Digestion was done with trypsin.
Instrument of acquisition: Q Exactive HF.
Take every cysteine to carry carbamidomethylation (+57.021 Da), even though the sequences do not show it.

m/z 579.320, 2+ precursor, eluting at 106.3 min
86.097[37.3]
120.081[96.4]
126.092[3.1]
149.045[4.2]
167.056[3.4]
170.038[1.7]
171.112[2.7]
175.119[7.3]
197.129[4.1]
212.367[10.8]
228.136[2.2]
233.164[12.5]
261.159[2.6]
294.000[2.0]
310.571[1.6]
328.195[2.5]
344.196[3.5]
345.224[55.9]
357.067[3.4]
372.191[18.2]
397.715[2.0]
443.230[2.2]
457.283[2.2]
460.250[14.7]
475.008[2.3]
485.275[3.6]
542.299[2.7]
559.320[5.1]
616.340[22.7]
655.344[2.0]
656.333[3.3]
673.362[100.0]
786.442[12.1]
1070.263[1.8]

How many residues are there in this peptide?
Residues: 10.

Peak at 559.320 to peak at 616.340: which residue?
Spacing 57.020 -> glycine (G), residue mass 57.021.

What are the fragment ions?
y1 +R = 175.119, y2 +K[+42.0106] = 345.224, y3 +D = 460.250, y4 +V = 559.320, y5 +G = 616.340, y6 +G = 673.362, y7 +L = 786.442, b3 +[-17.0265]-QIF = 372.191, b4 +L = 485.275, b5 +G = 542.299, y2-NH3 = 328.195, y6-NH3 = 656.333, a2 = 197.129, a3 = 344.196, a4 = 457.283, internal LG = 171.112, internal LGG = 228.136, internal IF-CO = 233.164, internal IF = 261.159, imm. L/I = 86.097, imm. F = 120.081, imm. K(ac)-NH3 = 126.092

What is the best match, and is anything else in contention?
[-17.0265]-QIFLGGVDK[+42.0106]R
Assignment confidence: very strong
Alternative assignments: none

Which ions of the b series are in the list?
b3, b4 and b5.